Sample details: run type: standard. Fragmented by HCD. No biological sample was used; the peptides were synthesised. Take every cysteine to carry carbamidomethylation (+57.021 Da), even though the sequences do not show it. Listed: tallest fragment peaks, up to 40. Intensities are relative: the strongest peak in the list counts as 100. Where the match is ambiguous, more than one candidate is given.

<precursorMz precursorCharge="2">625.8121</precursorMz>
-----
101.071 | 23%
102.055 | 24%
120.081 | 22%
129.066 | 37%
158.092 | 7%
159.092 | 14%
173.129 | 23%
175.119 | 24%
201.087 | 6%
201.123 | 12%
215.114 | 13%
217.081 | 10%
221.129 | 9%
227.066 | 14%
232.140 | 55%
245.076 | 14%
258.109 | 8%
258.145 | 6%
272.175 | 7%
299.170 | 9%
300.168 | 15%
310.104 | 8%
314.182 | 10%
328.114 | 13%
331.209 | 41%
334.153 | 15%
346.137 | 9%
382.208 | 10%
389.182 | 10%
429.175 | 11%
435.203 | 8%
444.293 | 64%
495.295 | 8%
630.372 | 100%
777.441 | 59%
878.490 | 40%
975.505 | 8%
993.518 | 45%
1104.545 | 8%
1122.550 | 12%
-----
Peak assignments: 630.372 -> y5+; 444.293 -> y4+; 777.441 -> y6+; 232.140 -> y2+; 993.518 -> y8+; 331.209 -> y3+; 878.490 -> y7+; 129.066 -> b2+; 102.055 -> immonium E; 175.119 -> y1+; 101.071 -> a2+; 120.081 -> immonium F; 334.153 -> int. FW; 159.092 -> immonium W; 245.076 -> int. ED; 227.066 -> int. ED-H2O; 215.114 -> y2-NH3+; 1122.550 -> y9+; 314.182 -> y3-NH3+; 217.081 -> int. DT; 1104.545 -> y9-H2O+; 258.109 -> b3+; 975.505 -> y8-H2O+; 435.203 -> int. TFW; 158.092 -> y1-NH3+; 201.087 -> int. AE
Candidate: GAEDTFWLVGR
Conf.: near certain, 99%
Competing matches: none found
PTMs: none; Formula: C57H83N15O17; Monoisotopic mass: 1249.6091 Da; Mass error: +0.4 ppm; Matched intensity: 82%; Precursor neutral mass: 1249.610 Da